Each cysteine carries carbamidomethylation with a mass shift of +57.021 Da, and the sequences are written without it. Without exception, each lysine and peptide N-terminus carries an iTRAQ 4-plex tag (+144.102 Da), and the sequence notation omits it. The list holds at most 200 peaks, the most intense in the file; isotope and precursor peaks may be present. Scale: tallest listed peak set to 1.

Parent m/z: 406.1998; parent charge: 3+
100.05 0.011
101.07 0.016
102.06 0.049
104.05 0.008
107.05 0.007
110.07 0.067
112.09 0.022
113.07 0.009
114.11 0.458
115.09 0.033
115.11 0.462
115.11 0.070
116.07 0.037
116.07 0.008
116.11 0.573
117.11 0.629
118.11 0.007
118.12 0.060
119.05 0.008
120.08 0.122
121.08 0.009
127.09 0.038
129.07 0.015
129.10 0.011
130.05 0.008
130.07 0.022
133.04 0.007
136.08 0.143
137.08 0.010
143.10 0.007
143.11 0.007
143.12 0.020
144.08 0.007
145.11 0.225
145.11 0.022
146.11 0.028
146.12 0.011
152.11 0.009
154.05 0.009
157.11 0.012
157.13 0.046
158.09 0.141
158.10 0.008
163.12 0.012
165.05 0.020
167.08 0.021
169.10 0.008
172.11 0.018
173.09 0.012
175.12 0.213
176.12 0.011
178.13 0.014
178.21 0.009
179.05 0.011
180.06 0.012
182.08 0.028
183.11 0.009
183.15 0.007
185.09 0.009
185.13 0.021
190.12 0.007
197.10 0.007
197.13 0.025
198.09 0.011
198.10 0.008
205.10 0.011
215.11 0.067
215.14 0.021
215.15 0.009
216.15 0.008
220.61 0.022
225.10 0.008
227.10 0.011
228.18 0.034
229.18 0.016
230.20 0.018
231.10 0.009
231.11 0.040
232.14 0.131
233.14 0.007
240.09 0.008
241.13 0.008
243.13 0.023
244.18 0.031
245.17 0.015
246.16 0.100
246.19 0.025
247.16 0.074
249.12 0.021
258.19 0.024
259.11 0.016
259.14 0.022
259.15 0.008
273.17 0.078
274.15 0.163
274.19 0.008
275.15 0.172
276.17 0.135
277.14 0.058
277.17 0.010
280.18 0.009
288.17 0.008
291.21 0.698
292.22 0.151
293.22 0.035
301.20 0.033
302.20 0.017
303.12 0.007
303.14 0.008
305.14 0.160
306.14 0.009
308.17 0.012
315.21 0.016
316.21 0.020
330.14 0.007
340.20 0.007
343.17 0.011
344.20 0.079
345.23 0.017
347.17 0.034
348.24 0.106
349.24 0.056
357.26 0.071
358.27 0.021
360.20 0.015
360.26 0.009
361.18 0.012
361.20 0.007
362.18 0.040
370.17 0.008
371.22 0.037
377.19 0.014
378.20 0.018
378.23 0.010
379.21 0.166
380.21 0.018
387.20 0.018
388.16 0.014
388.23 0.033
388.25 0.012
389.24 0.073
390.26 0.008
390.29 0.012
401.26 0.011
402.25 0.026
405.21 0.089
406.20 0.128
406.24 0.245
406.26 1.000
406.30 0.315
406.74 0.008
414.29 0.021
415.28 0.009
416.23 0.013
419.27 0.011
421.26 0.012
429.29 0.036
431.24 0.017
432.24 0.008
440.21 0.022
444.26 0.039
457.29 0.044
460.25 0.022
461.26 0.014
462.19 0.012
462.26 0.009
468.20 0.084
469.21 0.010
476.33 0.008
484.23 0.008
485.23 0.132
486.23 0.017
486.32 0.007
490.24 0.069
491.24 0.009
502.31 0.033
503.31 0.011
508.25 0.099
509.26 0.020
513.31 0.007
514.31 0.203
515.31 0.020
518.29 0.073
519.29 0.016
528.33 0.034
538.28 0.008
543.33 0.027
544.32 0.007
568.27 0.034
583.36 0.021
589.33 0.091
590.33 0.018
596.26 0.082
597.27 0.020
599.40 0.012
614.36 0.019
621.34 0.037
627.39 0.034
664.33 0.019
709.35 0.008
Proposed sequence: CYQLEFGR - almost certain
Modifications: only the fixed ones
Theoretical neutral mass: 1215.5828 Da
Mass error: -4.3 ppm
Matched intensity: 40%
From protein: Annexin A7 (Anxa7, Q07076)
Protein positions: 273-280
Organism: Mus musculus
Ions assigned:
117.11 tag reporter
116.11 tag reporter
115.11 tag reporter
114.11 tag reporter
145.11 whole tag
175.12 y1
379.21 y3
305.14 b1
136.08 imm. Y
158.09 y1-NH3
232.14 y2
120.08 imm. F
508.25 y4
468.20 b2
596.26 b3
115.11 tag reporter
490.24 y4-H2O
215.11 y2-NH3
118.12 tag reporter isotope
277.14 a1
102.06 imm. E
362.18 y3-NH3
621.34 y5
568.27 a3
146.11 whole tag isotope
440.21 a2
112.09 imm. R-NH3
509.26 y4 isotope
597.27 b3 isotope
380.21 y3 isotope
101.07 imm. Q
157.11 y1-H2O
176.12 y1 isotope
469.21 b2 isotope
137.08 imm. Y isotope
121.08 imm. F isotope
306.14 b1 isotope
491.24 y4-H2O isotope
709.35 b4
233.14 y2 isotope
133.04 imm. C(cam)

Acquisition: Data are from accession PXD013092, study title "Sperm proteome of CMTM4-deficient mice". The sample was obtained from Mus musculus. Experimental condition: material: sperm; itraq mix: Cmtm4 knockout and wild type. Digestion enzyme: trypsin. MS used: Q Exactive.